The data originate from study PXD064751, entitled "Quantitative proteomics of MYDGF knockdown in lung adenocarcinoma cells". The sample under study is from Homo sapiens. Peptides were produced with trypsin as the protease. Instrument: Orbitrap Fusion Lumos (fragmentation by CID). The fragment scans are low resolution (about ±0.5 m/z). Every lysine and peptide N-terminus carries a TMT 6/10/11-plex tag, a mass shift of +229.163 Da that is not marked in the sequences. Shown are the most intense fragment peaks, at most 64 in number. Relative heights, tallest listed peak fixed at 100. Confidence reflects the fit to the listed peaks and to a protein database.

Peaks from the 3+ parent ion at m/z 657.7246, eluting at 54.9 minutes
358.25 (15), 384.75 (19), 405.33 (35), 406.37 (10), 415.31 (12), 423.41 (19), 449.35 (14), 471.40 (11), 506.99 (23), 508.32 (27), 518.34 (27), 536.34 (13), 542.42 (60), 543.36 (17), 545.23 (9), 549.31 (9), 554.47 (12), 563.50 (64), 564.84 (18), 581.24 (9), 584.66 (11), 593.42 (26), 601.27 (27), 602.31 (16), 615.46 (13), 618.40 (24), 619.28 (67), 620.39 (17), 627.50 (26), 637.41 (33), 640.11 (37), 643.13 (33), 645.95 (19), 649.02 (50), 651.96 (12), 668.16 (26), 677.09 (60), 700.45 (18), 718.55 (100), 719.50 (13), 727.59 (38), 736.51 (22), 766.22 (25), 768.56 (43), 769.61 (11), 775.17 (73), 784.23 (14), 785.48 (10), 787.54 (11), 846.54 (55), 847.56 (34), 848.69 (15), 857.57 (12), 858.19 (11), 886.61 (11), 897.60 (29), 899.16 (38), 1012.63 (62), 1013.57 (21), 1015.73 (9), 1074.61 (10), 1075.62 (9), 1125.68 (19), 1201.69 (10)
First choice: LQAILEDIQVTLFT[-18.0106]R
Confidence: uncertain
Close rivals: LQAILEDIQVT[-18.0106]LFTR (outside chance)
Identified fragments (best match):
  405.33 y3
  406.37 y3 M+1
  471.40 b2 or y8-H2O 2+
  506.99 b7 2+
  518.34 y4
  542.42 b3
  543.36 b3 M+1
  554.47 b8-H2O 2+
  563.50 b8 2+
  618.40 b9-H2O 2+
  619.28 y5
  620.39 y5 M+1
  627.50 b9 2+ or a4
  651.96 parent-H2O 3+
  668.16 b10-H2O 2+
  677.09 b10 2+
  700.45 y6-H2O
  718.55 y6
  719.50 y6 M+1
  727.59 b11 2+
  768.56 b5
  769.61 b5 M+1
  775.17 b12-H2O 2+
  784.23 b12 2+
  846.54 y7
  847.56 y7 M+1
  857.57 b13 2+
  897.60 b6
  899.16 b14 2+
  1012.63 b7
  1013.57 b7 M+1
  1074.61 y9
  1075.62 y9 M+1
  1125.68 b8